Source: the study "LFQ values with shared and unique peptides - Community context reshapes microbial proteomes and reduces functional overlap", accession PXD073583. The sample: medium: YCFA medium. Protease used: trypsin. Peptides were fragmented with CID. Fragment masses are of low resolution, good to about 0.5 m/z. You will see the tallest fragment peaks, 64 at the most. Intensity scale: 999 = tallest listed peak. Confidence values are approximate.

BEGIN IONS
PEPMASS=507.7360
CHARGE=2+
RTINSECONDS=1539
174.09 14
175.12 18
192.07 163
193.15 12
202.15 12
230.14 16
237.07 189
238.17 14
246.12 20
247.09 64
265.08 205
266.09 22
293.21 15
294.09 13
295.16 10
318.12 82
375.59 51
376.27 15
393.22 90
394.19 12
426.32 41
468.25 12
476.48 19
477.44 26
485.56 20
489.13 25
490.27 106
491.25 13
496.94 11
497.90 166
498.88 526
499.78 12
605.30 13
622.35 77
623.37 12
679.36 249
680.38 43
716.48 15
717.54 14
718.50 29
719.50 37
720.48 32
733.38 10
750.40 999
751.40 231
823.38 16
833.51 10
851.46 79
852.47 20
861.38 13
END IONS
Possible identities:
1) YTAGNDFAR (confidence 99%)
PTMs: none
Error: +0.8 ppm
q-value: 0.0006
Source protein: Transcriptional attenuator, LytR family (SAMN02745229_04043, A0A1M6G871)
Protein's organism: Butyrivibrio fibrisolvens
Residues whose order the peaks leave open: G4-R9
Interpreted peaks: {"679.36": "y6", "750.40": "y7 +A", "375.59": "y7^2", "851.46": "y8 +T", "426.32": "y8^2", "265.08": "b2 +YT", "247.09": "b2-H2O", "318.12": "b3-H2O", "489.13": "b5-H2O", "237.07": "a2", "393.22": "y3 or b4", "490.27": "b5-NH3 or y4-H2O", "498.88": "precursor-H2O^2", "680.38": "y6+i", "751.40": "y7+i", "852.47": "y8+i"}